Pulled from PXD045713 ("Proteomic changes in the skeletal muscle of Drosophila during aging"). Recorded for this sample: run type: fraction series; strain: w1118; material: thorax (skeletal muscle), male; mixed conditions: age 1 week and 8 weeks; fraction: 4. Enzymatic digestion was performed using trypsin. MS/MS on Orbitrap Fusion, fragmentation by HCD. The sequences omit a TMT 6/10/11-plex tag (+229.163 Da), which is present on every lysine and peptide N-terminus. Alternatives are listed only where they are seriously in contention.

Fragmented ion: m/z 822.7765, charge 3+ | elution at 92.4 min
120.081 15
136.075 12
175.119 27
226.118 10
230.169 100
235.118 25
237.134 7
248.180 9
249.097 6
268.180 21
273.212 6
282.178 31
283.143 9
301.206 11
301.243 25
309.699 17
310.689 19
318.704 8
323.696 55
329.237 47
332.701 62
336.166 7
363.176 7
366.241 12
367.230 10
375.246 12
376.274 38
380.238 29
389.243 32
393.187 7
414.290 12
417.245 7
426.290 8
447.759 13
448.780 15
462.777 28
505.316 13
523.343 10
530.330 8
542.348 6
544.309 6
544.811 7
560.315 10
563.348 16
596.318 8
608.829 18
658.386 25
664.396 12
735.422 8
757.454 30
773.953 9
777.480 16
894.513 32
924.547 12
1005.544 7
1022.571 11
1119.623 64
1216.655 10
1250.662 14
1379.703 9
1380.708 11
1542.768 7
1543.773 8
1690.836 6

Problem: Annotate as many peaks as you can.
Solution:
120.081 immonium F
136.075 immonium Y
175.119 y1
226.118 int. PQ
230.169 whole tag
235.118 int. PH
237.134 int. HV
282.178 b3(2+)
301.243 a1
323.696 b4-H2O(2+)
329.237 b1
332.701 b4(2+)
336.166 int. PHT
363.176 int. PQH
380.238 b5-H2O(2+)
389.243 b5(2+)
417.245 y3
426.290 b2
447.759 y7(2+)
462.777 b6(2+)
530.330 y4
544.309 b7(2+)
544.811 b7(2+)+i
560.315 y9(2+)
563.348 b3
596.318 int. PHTLF
608.829 b8(2+)
658.386 y5
664.396 b4
757.454 y6
777.480 b5
894.513 y7
924.547 b6
1005.544 y8-NH3
1022.571 y8
1119.623 y9
1216.655 b8
1250.662 y10
1379.703 y11
1380.708 y11+i
1542.768 y12
1543.773 y12+i

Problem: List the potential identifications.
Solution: VPHTLFYEMPQHVQLLER - almost certain

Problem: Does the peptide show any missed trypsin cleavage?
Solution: Zero missed sites.

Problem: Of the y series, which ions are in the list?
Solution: y1, y3, y4, y5, y6, y7, y8, y9, y10, y11 and y12.

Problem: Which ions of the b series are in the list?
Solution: b1, b2, b3, b4, b5, b6, b7 and b8.

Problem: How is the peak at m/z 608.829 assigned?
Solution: That's b8(2+) at m/z 608.829, in other words the first 8 residues (VPHTLFYE), charge 2+.